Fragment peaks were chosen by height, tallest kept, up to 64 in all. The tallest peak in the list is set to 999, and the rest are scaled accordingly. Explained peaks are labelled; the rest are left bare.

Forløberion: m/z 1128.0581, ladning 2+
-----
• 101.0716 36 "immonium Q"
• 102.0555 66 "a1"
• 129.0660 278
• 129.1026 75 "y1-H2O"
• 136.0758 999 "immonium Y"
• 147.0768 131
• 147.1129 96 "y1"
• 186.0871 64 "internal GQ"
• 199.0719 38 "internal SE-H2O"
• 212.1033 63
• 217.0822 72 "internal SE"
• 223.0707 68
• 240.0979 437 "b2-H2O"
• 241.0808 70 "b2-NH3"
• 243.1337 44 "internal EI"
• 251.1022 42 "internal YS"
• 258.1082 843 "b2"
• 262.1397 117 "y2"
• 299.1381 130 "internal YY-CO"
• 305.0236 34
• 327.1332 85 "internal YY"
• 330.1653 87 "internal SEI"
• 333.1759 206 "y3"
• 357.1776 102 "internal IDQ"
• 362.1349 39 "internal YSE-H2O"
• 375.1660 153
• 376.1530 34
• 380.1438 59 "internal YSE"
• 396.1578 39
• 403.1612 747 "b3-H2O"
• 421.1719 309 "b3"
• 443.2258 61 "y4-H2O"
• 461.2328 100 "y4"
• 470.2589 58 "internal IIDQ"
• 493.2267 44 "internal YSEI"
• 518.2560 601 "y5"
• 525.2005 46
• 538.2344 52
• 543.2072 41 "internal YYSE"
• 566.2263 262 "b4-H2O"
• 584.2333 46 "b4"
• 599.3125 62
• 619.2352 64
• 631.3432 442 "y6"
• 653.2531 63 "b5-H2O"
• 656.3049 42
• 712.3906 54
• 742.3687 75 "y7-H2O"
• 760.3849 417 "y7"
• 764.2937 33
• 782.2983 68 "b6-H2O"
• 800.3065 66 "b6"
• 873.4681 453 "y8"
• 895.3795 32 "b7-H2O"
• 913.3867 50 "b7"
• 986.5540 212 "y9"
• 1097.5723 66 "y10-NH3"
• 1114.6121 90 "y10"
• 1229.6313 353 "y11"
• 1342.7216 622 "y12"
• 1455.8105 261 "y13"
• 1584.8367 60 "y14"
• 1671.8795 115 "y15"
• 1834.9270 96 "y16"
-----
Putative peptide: EQYYSEIIDQIIELGQADK (confidence 99%)
PTMs: none
Elemental formula: C100H155N23O36
Calculated monoisotopic mass: 2254.1005 Da
Precursor mass error: +0.5 ppm
Share of listed intensity explained: 89%
Backbone bonds with an ion: 17 of 18
Source protein: Fructose-1,6-bisphosphatase class 3 (fbp, Q45597)
Protein positions: 158-176
Precursor neutral mass: 2254.102 Da

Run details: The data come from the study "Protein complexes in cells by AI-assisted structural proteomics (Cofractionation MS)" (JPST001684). This one is from Bacillus subtilis subsp. subtilis str. 168. The sample: strain: 168. Proteins were proteolysed with trypsin. Tandem mass spectra were obtained on Q Exactive.